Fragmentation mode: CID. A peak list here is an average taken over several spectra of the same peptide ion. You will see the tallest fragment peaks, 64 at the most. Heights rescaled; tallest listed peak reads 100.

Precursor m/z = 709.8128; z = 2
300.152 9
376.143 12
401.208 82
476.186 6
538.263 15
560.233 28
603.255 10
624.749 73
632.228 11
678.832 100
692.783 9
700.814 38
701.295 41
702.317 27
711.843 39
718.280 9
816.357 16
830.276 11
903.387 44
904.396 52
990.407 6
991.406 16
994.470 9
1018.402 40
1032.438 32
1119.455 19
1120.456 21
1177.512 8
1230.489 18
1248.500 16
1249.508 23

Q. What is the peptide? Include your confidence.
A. GIESESDYHPER
Chance of being right: 0.99
Could also be: none close

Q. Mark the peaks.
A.
401.21  y3
624.75  y10++
903.39  y7
701.30  p-NH3++
1018.40  b9
1032.44  y8
560.23  y9++
1249.51  y10 isotope
1120.46  y9 isotope
1119.46  y9
1230.49  y10-H2O
816.36  y6
1248.50  y10
538.26  y4
603.26  b6
718.28  b7
300.15  b3
990.41  a9